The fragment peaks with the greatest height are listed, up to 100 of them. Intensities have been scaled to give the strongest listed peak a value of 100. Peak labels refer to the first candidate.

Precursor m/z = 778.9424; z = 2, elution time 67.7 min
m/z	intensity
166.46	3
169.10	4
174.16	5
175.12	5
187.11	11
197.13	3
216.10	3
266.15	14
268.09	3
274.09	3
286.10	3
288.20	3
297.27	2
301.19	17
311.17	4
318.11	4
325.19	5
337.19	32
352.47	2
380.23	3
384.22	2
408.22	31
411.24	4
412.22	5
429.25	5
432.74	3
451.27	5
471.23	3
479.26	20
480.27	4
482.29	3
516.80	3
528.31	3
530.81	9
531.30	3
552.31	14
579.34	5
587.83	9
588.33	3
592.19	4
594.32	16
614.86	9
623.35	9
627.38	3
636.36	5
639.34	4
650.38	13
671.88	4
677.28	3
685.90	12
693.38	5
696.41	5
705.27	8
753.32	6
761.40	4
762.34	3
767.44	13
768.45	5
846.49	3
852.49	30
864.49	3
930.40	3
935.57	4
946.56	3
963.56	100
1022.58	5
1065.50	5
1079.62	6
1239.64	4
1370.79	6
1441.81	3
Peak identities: 169.10 -> y2-H2O; 187.11 -> y2; 197.13 -> int PV; 266.15 -> int PPA; 311.17 -> y4-H2O; 337.19 -> int PPAA; 384.22 -> b9 2+; 408.22 -> b5-NH3; 432.74 -> b10 2+; 479.26 -> int PPAAAA; 482.29 -> b11 2+; 530.81 -> b12 2+; 579.34 -> b13 2+; 594.32 -> y7; 614.86 -> b14 2+; 650.38 -> b15 2+; 685.90 -> b16 2+; 693.38 -> y8; 696.41 -> b8; 767.44 -> b9; 846.49 -> b10-H2O; 864.49 -> b10; 935.57 -> a11; 963.56 -> b11; 1370.79 -> b16; 1441.81 -> b17
Peptide call: KPAAGLSAAPVPPAAAAP - 99%
Modifications: none
Monoisotopic mass: 1555.8722 Da
Cleavages seen: 10 of 17
From protein: Reticulon (Rtn4, A0A9J7J7W4)
Protein positions: 62-79
Organism: Cricetulus griseus
Cleavage: one end was not made by the enzyme
Residues the ladder does not order: K1-A8

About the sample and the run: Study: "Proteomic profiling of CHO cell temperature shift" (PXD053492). In terms of species, the sample is from Cricetulus griseus. Conditions of this sample: strain: CHO-K1 (monoclonal antibody producing); material: cells; medium: SFM-II; treatment: 37 °C (no shift). Digested with trypsin. The instrument in this experiment was Orbitrap Eclipse; ions were fragmented by HCD.